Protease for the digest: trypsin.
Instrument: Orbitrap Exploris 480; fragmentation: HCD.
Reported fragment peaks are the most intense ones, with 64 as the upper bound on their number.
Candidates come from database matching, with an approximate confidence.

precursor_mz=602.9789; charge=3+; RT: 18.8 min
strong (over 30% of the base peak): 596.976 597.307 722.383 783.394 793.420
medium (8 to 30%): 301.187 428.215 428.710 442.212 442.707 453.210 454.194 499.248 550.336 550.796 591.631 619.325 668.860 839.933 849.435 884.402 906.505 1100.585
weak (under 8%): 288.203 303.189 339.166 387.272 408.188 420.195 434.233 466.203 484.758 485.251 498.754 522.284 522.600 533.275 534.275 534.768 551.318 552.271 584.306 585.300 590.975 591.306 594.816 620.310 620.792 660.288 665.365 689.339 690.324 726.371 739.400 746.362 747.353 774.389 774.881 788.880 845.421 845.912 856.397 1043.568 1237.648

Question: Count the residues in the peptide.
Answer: Residues: 16.

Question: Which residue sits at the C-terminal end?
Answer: R, arginine.

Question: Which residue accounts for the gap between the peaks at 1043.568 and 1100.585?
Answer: The two peaks differ by 57.017; this matches glycine (G), residue mass 57.021.

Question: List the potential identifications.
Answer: QINDVHGHLAGDYVLR - confident, 99%

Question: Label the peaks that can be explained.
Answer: 597.31: p-NH3³⁺, 596.98: p-H2O³⁺, 793.42: y7, 783.39: y14²⁺, 722.38: y6, 619.33: y11²⁺, 442.71: b8-NH3²⁺, 906.51: y8, 442.21: b8-H2O²⁺, 550.34: y4, 668.86: y12²⁺, 884.40: b8-NH3, 550.80: y10²⁺, 1100.59: y10, 499.25: b9-NH3²⁺, 454.19: b4-NH3, 453.21: b4-H2O, 839.93: y15²⁺, 498.75: b9-H2O²⁺, 534.77: b10-NH3²⁺, 726.37: y13²⁺, 1043.57: y9, 522.28: y9²⁺, 620.79: b12-NH3²⁺, 665.37: y5, 339.17: b3-NH3, 774.88: y14-NH3²⁺, 746.36: b7-H2O, 534.28: b10-H2O²⁺, 690.32: b6-NH3, 522.60: y14³⁺, 774.39: y14-H2O²⁺, 387.27: y3, 689.34: b6-H2O, 466.20: internal-NDVH, 1237.65: y11, 288.20: y2